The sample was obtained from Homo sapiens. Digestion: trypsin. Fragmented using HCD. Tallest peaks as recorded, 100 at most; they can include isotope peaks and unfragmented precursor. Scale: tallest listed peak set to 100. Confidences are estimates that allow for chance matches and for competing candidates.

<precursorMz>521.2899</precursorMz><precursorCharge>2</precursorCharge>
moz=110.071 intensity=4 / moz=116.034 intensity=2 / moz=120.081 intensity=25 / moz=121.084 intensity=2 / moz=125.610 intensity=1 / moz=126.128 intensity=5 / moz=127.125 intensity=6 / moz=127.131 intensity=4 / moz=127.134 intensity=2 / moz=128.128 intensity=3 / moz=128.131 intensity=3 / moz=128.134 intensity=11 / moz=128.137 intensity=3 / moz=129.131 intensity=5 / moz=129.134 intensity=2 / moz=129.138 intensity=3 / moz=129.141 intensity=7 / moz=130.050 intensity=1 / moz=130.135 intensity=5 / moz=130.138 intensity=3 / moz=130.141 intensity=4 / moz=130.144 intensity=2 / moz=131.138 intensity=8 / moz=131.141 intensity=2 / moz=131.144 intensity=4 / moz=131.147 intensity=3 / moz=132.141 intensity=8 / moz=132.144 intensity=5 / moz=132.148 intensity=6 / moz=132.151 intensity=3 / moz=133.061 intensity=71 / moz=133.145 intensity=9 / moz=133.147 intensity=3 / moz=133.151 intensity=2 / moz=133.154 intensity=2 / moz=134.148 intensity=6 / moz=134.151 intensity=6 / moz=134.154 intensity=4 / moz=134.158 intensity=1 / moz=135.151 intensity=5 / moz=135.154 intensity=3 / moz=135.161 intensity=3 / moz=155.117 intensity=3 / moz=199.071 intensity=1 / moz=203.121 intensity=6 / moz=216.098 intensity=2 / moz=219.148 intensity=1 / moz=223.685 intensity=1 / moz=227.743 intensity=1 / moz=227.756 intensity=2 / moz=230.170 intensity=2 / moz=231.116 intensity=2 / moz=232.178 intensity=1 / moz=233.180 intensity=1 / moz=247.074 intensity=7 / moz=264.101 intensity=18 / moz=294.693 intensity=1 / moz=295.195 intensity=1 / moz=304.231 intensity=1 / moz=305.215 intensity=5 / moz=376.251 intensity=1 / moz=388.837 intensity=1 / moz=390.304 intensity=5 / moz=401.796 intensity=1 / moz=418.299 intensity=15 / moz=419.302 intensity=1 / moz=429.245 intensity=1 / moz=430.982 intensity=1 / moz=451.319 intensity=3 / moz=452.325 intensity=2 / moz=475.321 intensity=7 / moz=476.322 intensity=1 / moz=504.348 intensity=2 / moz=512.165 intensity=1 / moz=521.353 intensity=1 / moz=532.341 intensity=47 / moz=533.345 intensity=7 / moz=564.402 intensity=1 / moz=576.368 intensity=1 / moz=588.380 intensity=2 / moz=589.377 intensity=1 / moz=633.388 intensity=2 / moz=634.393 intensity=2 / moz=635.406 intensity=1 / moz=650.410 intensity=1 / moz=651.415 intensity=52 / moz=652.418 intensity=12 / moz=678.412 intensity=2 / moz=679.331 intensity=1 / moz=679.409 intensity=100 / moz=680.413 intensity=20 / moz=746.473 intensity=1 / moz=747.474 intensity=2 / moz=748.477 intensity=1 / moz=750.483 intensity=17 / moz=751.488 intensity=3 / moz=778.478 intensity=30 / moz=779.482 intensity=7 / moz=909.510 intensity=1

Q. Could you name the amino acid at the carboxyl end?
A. Asparagine, symbol N.

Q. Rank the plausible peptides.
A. (tmtpro)-LGGFVMN (prob. 95%)

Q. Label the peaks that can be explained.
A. 116.034 is y(1)-NH3 | 120.081 is immonium F | 121.084 is immonium F iso1 | 126.128 is reporter | 127.125 is reporter | 127.131 is reporter | 127.134 is reporter | 128.128 is reporter | 128.131 is reporter | 128.134 is reporter | 128.137 is reporter | 129.131 is reporter | 129.134 is reporter | 129.138 is reporter | 129.141 is reporter | 130.135 is reporter | 130.138 is reporter | 130.141 is reporter | 130.144 is reporter | 131.138 is reporter | 131.141 is reporter | 131.144 is reporter | 131.147 is reporter | 132.141 is reporter | 132.144 is reporter | 132.148 is reporter | 132.151 is reporter | 133.145 is reporter | 133.147 is reporter | 133.151 is reporter | 133.154 is reporter | 134.148 is reporter | 134.151 is reporter | 134.154 is reporter | 134.158 is reporter | 135.151 is reporter | 135.154 is reporter | 135.161 is reporter | 203.121 is VM-CO internal | 231.116 is VM internal | 247.074 is y(2)-NH3 | 264.101 is y(2) | 305.215 is cleaved tag | 390.304 is a(1) | 418.299 is b(1) | 419.302 is b(1) iso1 | 475.321 is b(2) | 476.322 is b(2) iso1 | 504.348 is a(3) | 532.341 is b(3) | 533.345 is b(3) iso1 | 651.415 is a(4) | 652.418 is a(4) iso1 | 679.409 is b(4) | 680.413 is b(4) iso1 | 750.483 is a(5) | 751.488 is a(5) iso1 | 778.478 is b(5) | 779.482 is b(5) iso1 | 909.510 is b(6)

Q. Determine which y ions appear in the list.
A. y2.